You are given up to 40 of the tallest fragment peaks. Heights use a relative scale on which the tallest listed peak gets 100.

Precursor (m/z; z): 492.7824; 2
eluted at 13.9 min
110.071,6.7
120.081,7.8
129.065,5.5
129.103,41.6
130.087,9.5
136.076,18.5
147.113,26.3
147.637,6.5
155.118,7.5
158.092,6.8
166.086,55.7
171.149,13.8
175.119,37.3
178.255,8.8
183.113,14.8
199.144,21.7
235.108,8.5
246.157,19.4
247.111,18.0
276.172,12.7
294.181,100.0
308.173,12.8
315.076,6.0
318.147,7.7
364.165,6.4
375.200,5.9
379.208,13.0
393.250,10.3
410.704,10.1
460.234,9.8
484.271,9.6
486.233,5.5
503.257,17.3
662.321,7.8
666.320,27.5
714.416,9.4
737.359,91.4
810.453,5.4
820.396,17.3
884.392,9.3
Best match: RNPIISER
Probability: 90%
Mods: none
Elemental formula: C41H73N15O13
Monoisotopic mass: 983.5512 Da
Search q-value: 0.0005
Precursor neutral mass: 983.550 Da
Annotation: 175.119: y(1), 484.271: parent-NH3 2+, 714.416: y(6), 158.092: y(1)-NH3, 810.453: b(7)
Likely interfering peptide: VM[+15.9949]AYQEAR, charge 2, m/z 492.23; its peaks: 246.157: y(2), 247.111: b(2), 318.147: b(3), 375.200: y(3), 503.257: y(4), 666.320: y(5), 737.359: y(6), 884.392: y(7)

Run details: Species: Moorella thermoacetica ATCC 39073. Recorded for this sample: strain: ATCC 39073. Peptides were produced with trypsin as the protease. Which instrument and fragmentation? Orbitrap Fusion Lumos and HCD.